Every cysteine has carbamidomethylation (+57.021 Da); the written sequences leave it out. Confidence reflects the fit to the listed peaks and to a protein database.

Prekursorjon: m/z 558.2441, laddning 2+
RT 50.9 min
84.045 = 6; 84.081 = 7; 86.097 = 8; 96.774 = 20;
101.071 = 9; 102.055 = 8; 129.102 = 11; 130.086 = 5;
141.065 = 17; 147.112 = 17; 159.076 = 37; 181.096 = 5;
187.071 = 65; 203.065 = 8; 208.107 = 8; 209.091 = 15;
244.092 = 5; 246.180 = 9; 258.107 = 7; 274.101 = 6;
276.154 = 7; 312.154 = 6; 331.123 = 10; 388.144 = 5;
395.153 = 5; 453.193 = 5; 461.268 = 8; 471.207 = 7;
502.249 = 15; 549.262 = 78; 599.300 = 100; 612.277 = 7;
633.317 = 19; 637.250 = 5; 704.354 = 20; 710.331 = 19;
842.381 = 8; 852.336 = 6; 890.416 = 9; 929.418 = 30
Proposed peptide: GESDQPPEEK
Est. probability: 99%
Precursor mass error: -3.8 ppm
Backbone bonds with an ion: 6 of 9
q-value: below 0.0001
Precursor neutral mass: 1114.474 Da
Fragment assignments: y1 at 147.112; y2 at 276.154; y4 at 502.249; y5 at 599.300; y7 at 842.381; y8 at 929.418; b2 at 187.071; b3 at 274.101; y1-18 at 129.102; y1-17 at 130.086; y6-17 at 710.331; a2 at 159.076; internal-SD at 203.065; internal-DQ at 244.092; internal-SDQ at 331.123; internal-PPEE at 453.193; E-18 immonium at 84.045; K-17 immonium at 84.081; Q immonium at 101.071; E immonium at 102.055

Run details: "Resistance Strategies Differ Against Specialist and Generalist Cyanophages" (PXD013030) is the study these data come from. Experimental condition: organism: Synechococcus; treatment: cyanophage infection. Peptides were generated by digestion with trypsin. Measured on Q Exactive (HCD).